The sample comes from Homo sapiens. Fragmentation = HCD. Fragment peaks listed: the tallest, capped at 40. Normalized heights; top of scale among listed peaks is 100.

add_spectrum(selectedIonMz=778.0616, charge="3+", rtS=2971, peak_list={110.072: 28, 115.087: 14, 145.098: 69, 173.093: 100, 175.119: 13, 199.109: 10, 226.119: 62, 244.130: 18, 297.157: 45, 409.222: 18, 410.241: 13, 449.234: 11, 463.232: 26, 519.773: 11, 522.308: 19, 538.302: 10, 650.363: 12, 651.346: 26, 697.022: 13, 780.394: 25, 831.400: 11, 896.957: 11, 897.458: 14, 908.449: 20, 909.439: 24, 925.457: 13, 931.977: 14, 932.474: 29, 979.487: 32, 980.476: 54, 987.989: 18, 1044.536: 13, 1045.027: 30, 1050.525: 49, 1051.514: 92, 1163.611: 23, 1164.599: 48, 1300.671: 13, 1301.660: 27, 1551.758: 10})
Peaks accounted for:
- 175.119: y1
- 409.222: y3
- 522.308: y4
- 651.346: y5
- 780.394: y6
- 909.439: y7
- 980.476: y8
- 1051.514: y9
- 1164.599: y10
- 1301.660: y11
- 1551.758: y13
- 896.957: y15++
- 932.474: y16++
- 1045.027: y18++
- 697.022: y18+++
- 173.093: b2
- 244.130: b3
- 831.400: y14-H2O++
- 987.989: y17-NH3++
- 226.119: b3-H2O
- 145.098: a2
- 297.157: int. APQ
- 410.241: int. PQAL
- 538.302: int. PQALQ
- 110.072: immonium H
- 897.458: y15++ 13C
Assignment: TAAPQALQSYHLAAEEQ[Deamidated]LSFR
Assignment confidence: very high
Modifications: deamidation on Q17 | Error: +5.8 ppm | Share of listed intensity explained: 76% | Species: Homo sapiens | Precursor neutral mass: 2331.163 Da | Stretches of unproven order: T1-A2, P4-Q5, L7-Q8, S9-Y10, S19-F20